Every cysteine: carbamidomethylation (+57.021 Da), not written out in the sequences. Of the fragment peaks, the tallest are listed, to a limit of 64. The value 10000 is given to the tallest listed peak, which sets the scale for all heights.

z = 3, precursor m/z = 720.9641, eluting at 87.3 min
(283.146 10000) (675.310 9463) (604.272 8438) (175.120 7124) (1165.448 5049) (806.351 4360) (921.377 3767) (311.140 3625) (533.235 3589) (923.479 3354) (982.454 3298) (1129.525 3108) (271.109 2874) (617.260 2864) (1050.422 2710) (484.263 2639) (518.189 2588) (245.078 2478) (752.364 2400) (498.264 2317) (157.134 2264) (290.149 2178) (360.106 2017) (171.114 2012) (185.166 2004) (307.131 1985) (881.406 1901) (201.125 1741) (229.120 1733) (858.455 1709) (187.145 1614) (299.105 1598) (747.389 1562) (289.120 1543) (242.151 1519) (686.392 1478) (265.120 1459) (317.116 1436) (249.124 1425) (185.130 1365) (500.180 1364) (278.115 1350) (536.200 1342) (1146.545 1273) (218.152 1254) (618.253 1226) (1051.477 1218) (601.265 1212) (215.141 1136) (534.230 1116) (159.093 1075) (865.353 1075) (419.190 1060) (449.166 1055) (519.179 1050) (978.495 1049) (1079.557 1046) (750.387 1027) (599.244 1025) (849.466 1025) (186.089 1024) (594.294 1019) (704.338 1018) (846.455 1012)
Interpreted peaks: 175.120: y1 +R, 290.149: y2 +D, 419.190: y3 +E, 533.235: y4 +N, 604.272: y5 +A, 675.310: y6 +A, 806.351: y7 +M, 921.377: y8 +D, 1050.422: y9 +E, 1165.448: y10 +D, 449.166: b3 +[+42.0106]-EYN, 536.200: b4 +S, 317.116: b2-H2O, 518.189: b4-H2O, 519.179: b4-NH3, 617.260: b5-H2O, 865.353: b7-H2O, 307.131: a2, 186.089: internal-AN, 187.145: internal-TL-CO, 201.125: internal-LD-CO, 215.141: internal-TL, 229.120: internal-LD, 245.078: internal-DE, 278.115: internal-YN, 360.106: internal-DED
Peptide matches: {"[+42.0106]-EYNSVM[+15.9949]TLDEDMAANEDR": "more likely than not, 75%"}
Measured neutral mass: 2159.870 Da

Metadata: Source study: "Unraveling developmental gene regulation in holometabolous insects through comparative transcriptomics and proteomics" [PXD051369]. The biological source of the sample is Bombyx mori. Sample conditions: material: whole animal; time: egg, freshly laid (white); stage: egg. Proteins were subjected to digestion with trypsin. Fragmentation: HCD; instrument: Orbitrap Exploris 480.